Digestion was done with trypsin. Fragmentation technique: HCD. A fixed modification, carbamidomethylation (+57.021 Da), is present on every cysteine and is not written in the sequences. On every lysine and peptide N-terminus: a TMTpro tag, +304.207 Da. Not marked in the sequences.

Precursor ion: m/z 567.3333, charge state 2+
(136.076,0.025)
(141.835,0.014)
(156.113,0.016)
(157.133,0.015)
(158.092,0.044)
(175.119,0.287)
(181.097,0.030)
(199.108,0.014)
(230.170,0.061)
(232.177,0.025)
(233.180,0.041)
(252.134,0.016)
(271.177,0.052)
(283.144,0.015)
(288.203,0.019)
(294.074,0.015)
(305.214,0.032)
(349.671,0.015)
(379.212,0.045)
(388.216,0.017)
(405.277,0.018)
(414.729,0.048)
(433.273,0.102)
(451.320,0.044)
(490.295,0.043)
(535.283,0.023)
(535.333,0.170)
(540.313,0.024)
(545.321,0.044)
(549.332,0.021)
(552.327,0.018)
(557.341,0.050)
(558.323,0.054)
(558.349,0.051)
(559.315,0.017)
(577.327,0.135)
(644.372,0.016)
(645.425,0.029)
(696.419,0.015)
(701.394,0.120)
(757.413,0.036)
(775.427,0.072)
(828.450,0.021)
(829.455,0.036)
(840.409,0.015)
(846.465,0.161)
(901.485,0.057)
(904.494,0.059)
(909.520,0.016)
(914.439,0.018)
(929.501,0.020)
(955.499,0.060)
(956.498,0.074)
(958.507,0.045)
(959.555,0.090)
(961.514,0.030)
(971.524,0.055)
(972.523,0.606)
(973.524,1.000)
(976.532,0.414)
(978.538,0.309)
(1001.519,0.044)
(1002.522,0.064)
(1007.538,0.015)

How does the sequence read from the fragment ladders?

Precursor m/z 567.3333 at 2+ works out to 1132.652 Da neutral mass.

y series, C-terminal residue first, counted from water plus a proton (19.018):
y1 175.119: +156.101 = R
y2 288.203: +113.084 = L/I
y(n) 557.341: +269.138 = an unassigned stretch
y(n) 644.372: +87.031 = S
y(n) 701.394: +57.022 = G
From the last y ion up to MH+: 432.27 = Q with the terminal +304.21

b series (read from the N-terminus; start 1.007, a proton):
b1 433.273: +432.266 = Q with the terminal +304.21
b2 490.295: +57.022 = G
b3 577.327: +87.032 = S
b5 775.427: +198.100 = possibly P + T
b6 846.465: +71.038 = A
b7 959.555: +113.090 = L/I
Last b ion to whole peptide (MH+, less water): 156.09 = R

These singly charged ions give only part of the sequence: QGS(198.100 Da)ALR. I and L are not distinguished.

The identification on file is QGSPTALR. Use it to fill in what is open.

198.100: PT, 198.100 by calculation
Total: 1132.653 Da calculated, 1132.652 Da from the precursor.

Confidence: very high, 99%
Fragment ions: y1 (175.12); b6 (846.47); b3 (577.33); y7 (701.39); b1 (433.27); b7 (959.56); b5 (775.43); prec-H2O++ (558.32); y2-NH3 (271.18); y5 (557.34); y1-NH3 (158.09); b2 (490.30); b5-H2O (757.41); whole tag (305.21); y5-NH3 (540.31); a3 (549.33); b6-H2O (828.45); y2 (288.20); a1 (405.28); b3-H2O (559.32); y6 (644.37)